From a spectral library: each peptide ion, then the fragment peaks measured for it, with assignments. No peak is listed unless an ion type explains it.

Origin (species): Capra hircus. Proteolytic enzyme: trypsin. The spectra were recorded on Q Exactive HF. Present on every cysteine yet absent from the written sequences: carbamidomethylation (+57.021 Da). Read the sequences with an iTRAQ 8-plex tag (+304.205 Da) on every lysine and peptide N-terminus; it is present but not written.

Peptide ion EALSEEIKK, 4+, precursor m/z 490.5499
102.055	42	immonium E
434.251	96	b1
442.315	33	y2^2+
451.314	82	y1
505.289	100	b2
618.375	28	b3
Confidence: 99%